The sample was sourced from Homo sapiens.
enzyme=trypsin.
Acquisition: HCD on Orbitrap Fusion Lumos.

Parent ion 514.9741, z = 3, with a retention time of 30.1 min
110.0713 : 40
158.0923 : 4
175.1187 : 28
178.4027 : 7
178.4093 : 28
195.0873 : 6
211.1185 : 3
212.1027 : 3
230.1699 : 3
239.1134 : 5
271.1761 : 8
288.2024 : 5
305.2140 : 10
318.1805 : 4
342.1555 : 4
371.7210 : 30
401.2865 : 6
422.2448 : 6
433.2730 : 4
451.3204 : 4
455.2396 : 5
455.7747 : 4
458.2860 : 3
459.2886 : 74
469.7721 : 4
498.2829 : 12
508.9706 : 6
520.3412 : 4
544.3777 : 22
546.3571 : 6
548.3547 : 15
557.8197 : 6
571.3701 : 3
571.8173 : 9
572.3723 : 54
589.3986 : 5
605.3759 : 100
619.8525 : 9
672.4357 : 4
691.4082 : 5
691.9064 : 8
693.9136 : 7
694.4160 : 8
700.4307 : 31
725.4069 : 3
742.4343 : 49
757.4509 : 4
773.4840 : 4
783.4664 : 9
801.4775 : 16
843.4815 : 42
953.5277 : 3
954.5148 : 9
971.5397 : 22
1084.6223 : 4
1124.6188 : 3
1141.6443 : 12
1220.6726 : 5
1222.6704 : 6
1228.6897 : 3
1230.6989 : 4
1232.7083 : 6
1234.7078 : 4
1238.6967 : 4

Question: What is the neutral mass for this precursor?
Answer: 1541.900 Da. Working: subtract the proton mass 1.00728 from the m/z, then multiply by 3.

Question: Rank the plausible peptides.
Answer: (tmtpro)-PGLQTHGFIIR
How sure: 0.99

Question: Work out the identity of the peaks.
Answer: immonium H 110.07, y1-NH3 158.09, y1 175.12, internal-HG 195.09, internal-TH-CO 211.12, internal-TH 239.11, y2-NH3 271.18, y2 288.20, cleaved tag 305.21, internal-GFI 318.18, internal-HGF 342.16, y6²⁺ 371.72, y3 401.29, y7²⁺ 422.24, internal-HGFI 455.24, b2 459.29, b6²⁺ 469.77, b7²⁺ 498.28, prec-H2O³⁺ 508.97, a3 544.38, y4 548.35, b8²⁺ 571.82, b3 572.37, y5 605.38, a4 672.44, b4 700.43, y6-NH3 725.41, y6 742.43, a5 773.48, b5-H2O 783.47, b5 801.48, y7 843.48, y8-H2O 953.53, y8-NH3 954.51, y8 971.54, y9 1084.62, b8-H2O 1124.62, y10 1141.64

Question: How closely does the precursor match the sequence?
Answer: Calc. m/z 514.9740, error +0.1 ppm.

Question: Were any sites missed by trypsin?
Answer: No site was missed.

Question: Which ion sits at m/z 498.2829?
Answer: m/z 498.2829 is b7²⁺: the first 7 residues (PGLQTHG), charge 2+.

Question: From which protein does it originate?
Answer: Protein RRP5 homolog (PDCD11, Q14690), residues 541 to 551.